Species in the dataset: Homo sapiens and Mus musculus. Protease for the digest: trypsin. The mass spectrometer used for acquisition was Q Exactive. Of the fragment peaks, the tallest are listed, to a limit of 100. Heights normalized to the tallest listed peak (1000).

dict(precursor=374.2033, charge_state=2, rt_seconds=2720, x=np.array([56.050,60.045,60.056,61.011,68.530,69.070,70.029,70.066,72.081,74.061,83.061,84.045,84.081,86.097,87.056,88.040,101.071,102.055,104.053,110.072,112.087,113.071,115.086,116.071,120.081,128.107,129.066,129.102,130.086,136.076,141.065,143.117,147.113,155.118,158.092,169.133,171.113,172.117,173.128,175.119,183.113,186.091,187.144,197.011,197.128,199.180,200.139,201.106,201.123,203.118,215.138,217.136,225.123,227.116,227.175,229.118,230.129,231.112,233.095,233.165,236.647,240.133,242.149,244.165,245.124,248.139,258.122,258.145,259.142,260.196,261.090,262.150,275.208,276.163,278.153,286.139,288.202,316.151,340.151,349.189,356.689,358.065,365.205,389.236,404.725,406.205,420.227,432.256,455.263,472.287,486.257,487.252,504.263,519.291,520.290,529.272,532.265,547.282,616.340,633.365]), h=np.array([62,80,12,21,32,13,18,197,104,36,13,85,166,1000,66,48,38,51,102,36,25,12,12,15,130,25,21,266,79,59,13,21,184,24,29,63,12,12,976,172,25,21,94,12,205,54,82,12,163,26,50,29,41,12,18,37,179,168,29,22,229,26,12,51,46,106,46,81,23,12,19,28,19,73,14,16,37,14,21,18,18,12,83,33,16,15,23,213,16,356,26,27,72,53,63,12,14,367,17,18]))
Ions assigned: 175.119 [y1] | 262.150 [y2] | 432.256 [y4] | 547.282 [y5] | 201.123 [b2] | 316.151 [b3] | 486.257 [b5] | 158.092 [y1-NH3] | 245.124 [y2-NH3] | 529.272 [y5-H2O] | 183.113 [b2-H2O] | 60.045 [a1] | 173.128 [a2] | 143.117 [int. GL-CO] | 171.113 [int. GL] | 229.118 [int. LD] | 240.133 [int. GLS-H2O] | 258.145 [int. GLS] | 286.139 [int. LDG] | 86.097 [Imm-L/I] | 88.040 [Imm-D] | 112.087 [Imm-R-NH3]
Proposed sequence: SLDGLSR
Confidence in the match: likely, 70%